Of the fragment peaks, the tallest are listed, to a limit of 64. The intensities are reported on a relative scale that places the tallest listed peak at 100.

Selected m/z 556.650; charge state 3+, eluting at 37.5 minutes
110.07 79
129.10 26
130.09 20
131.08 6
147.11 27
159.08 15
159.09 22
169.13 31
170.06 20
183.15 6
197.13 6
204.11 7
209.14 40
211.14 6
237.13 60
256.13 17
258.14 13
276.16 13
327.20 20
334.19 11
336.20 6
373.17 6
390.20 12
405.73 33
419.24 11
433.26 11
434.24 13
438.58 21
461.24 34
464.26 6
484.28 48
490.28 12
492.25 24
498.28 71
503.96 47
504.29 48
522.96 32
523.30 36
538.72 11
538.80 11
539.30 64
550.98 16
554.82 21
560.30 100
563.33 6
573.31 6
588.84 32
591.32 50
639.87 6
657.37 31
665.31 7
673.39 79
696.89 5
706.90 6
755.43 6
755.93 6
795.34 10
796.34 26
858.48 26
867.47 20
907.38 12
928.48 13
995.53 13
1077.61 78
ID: TGPVHVPLGHIVANEK
Confidence: 0.90
Alternatives: n/a
Modified residues: none; Molecular formula: C75H122N22O21; Monoisotopic mass: 1666.9155 Da; Explained intensity: 84%; Backbone bonds with an ion: 14 of 15; Taxon: Homo sapiens; Measured neutral mass: 1666.928 Da
Fragment annotation:
  110.07 imm(H)
  129.10 y1-H2O+
  130.09 y1-NH3+
  131.08 a2+
  147.11 y1+
  159.08 b2+
  169.13 PV-CO internal
  183.15 PL-CO internal
  197.13 PV internal
  209.14 VH-CO internal
  211.14 PL internal
  237.13 VH internal
  256.13 b3+
  258.14 y2-H2O+
  276.16 y2+
  334.19 PVH internal
  336.20 VHV internal
  373.17 y3-NH3+
  390.20 y3+
  405.73 y7++
  433.26 PVHV internal
  434.24 y8++
  461.24 y4+
  492.25 b5+
  498.28 b10++
  503.96 y14+++
  504.29 y14+++ isotope
  522.96 y15+++
  523.30 y15+++ isotope
  539.30 y10++
  550.98 p-NH3+++
  554.82 b11++
  560.30 y5+
  563.33 a6+
  573.31 b6-H2O+
  588.84 y11++
  591.32 b6+
  639.87 b13++
  657.37 y12++
  673.39 y6+
  696.89 b14++
  706.90 y13++
  755.43 y14++
  755.93 y14++ isotope
  858.48 b9+
  867.47 y8+
  995.53 b10+
  1077.61 y10+

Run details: Source species: Homo sapiens. Fragmentation was carried out by HCD.